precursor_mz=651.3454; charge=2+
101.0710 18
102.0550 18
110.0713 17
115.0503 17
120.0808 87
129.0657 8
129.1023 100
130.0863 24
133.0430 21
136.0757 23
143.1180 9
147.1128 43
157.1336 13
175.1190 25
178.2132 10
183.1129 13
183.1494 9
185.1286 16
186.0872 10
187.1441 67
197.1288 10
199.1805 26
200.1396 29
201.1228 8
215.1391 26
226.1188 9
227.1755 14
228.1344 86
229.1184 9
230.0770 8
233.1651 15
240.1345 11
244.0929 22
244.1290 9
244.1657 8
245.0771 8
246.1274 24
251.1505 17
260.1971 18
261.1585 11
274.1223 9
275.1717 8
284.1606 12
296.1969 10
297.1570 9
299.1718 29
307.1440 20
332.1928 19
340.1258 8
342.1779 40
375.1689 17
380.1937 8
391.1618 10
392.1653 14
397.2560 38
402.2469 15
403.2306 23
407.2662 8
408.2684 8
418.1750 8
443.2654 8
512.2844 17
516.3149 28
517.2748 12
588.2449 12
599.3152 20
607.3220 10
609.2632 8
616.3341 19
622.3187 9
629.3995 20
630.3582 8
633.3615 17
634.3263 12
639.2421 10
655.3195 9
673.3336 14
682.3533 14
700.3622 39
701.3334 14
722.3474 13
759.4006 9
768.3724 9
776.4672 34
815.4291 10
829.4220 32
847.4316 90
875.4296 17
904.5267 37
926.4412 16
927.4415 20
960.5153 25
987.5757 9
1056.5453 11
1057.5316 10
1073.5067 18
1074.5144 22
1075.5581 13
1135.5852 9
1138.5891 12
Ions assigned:
m/z 147.1128: y1 +K
m/z 260.1971: y2 +L
m/z 397.2560: y3 +H
m/z 512.2844: y4 +N[Deamidated]
m/z 599.3152: y5 +S
m/z 700.3622: y6 +T
m/z 847.4316: y7 +F
m/z 960.5153: y8 +I
m/z 129.1023: y1-H2O
m/z 130.0863: y1-NH3
m/z 682.3533: y6-H2O
m/z 829.4220: y7-H2O
m/z 1057.5316: y9-H2O
m/z 340.1258: int. SN[Deamidated]H
m/z 110.0713: Imm-H
m/z 120.0808: Imm-F
Proposed peptide: [Acetyl]-ALN[Deamidated]IFTSN[Deamidated]HLK
How sure: 85%
Could also be: none close
Modified residues: acetylation on the N-terminus, deamidation on N3 and deamidation on N8
Mass error: +7.6 ppm
Matched intensity: 30%
Neutral mass: 1300.676 Da
Order not shown by the fragments: A1-N3

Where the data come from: The sample was sourced from Borreliella burgdorferi. The sample: run type: fraction series; strain: B31-5A4; extract: total proteome, high pH reversed-phase fractionation; fraction: fraction 5.